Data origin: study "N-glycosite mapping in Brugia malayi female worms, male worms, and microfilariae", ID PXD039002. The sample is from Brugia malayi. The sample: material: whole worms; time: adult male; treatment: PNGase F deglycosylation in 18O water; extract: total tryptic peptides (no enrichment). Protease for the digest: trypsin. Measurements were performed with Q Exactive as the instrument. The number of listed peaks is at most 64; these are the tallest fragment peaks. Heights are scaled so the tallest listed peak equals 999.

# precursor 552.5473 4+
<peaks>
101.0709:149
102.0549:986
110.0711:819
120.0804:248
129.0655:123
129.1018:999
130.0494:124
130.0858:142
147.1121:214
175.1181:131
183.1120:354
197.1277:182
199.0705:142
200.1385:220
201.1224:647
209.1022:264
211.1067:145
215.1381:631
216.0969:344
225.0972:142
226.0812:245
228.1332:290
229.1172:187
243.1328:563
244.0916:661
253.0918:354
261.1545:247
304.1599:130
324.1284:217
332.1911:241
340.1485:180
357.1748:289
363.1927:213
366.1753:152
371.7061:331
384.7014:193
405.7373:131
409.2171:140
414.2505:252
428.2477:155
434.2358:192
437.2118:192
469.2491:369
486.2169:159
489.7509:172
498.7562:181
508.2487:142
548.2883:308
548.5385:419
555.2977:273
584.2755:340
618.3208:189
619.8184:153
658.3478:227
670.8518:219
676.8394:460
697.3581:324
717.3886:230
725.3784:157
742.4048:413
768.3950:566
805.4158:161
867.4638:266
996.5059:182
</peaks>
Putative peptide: KKLEQDINELEVALDHANK - secure
Modifications: none | Chemical formula: C95H159N27O33 | Theoretical neutral mass: 2206.1594 Da | Precursor error: +0.3 ppm | Explained intensity: 81% | Bonds covered: 14 of 18 | Protein match: BMA-MYO-3 (Bma-myo-3, A0A1P6BIP7) | Protein positions: 1630-1648 | Protein's organism: Brugia malayi | Measured neutral mass: 2206.160 Da
What each peak is:
101.0709 imm. Q
102.0549 imm. E
110.0711 imm. H
129.1018 b_2^2
130.0858 y_1-17
147.1121 y_1
200.1385 int IN-28
201.1224 int DI-28
209.1022 int HA
215.1381 int LE-28
216.0969 int QD-28
225.0972 int DH-28
228.1332 int IN
229.1172 int DI
243.1328 int LE
244.0916 int QD
253.0918 int DH
261.1545 y_2
324.1284 int DHA
332.1911 y_3
357.1748 int QDI
363.1927 b_6-17^2
366.1753 int LDH
371.7061 b_6^2
384.7014 y_7^2
428.2477 b_7^2
434.2358 y_8^2
437.2118 int ALDH
469.2491 y_4
486.2169 int LEQD
489.7509 y_9-18^2
498.7562 y_9^2
548.2883 parent-17^4
548.5385 parent-17^4+i
555.2977 y_10^2
584.2755 y_5
619.8184 y_11^2
670.8518 b_11^2
676.8394 y_12^2
697.3581 y_6
725.3784 b_6-17
742.4048 b_6
768.3950 y_7
867.4638 y_8
996.5059 y_9